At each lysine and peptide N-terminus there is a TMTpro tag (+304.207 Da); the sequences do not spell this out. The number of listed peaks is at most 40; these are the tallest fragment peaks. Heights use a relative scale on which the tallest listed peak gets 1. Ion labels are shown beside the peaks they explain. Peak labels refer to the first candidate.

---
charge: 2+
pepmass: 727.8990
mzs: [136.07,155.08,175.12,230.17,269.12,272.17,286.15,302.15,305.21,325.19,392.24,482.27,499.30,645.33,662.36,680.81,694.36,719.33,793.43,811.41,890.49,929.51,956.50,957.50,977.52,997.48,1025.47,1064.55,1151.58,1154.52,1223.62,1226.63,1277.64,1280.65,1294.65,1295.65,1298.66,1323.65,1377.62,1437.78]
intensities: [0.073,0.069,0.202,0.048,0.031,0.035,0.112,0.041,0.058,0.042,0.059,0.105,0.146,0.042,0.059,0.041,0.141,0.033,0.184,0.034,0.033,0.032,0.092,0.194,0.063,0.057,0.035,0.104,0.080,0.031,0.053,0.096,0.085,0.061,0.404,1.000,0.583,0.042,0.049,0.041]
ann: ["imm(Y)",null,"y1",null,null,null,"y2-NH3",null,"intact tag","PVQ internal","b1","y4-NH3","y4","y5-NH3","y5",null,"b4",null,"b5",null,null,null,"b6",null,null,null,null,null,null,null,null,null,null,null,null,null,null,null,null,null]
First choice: SSSQVYPVQR (99%)
Calculated mass: 1453.7850 Da; Precursor error: -1.1 ppm; Intensity explained: 28%; Backbone bonds with an ion: 5 of 9; Neutral mass: 1453.783 Da; Order not fixed by the main ion series: S2-Q4, P7-Q9

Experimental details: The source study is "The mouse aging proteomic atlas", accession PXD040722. The sample material stems from Mus musculus. Sample details: strain: C57BL/6J; genotype: wild type; mixed in run: ages 6, 15, 24 and 30 months. The sample was digested using trypsin. Instrument of acquisition: Orbitrap Fusion Lumos.